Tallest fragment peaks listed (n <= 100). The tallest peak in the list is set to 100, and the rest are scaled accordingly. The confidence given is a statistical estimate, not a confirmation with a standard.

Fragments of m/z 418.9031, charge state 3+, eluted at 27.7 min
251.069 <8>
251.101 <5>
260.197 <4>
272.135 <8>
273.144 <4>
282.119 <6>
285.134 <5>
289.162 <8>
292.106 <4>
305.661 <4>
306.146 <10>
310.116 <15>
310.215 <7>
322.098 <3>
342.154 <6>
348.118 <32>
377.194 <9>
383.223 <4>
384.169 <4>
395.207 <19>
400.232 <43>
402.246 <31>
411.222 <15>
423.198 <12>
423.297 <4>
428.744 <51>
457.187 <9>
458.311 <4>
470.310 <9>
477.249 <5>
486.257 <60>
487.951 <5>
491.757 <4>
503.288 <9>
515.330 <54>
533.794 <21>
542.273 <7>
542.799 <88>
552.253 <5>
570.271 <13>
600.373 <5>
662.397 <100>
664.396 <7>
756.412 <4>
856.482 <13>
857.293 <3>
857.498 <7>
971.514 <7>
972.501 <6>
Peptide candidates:
1) GILDGHFILNR	99%
Modifications: none
Mass error: -0.5 ppm
Bonds covered: 8 of 10
Residues the ladder does not order: G1-I2, N10-R11
Fragment assignments:
662.397 → y5
542.799 → y9(2+)
486.257 → y8(2+)
515.330 → y4
428.744 → y7(2+)
400.232 → y6(2+)
402.246 → y3
533.794 → y9-18(2+)
310.116 → internal-DGH
856.482 → y7
423.198 → internal-LDGH
457.187 → internal-DGHF
289.162 → y2
272.135 → y2-17
971.514 → y8
342.154 → internal-GHF
477.249 → y8-18(2+)
285.134 → internal-HF

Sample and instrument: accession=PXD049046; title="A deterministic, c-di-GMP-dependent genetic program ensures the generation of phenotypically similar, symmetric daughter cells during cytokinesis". Organism(s): Myxococcus xanthus. Sample details: material: cells; treatment: biotin 100 µM and cephalexin 35 µg/ml; time: 4 h; medium: 1% CTT liquid medium; extract: streptavidin enrichment of biotinylated proteins, on-bead tryptic digest. Proteins were subjected to digestion with trypsin. Recorded with HCD fragmentation (instrument: Orbitrap Exploris 480).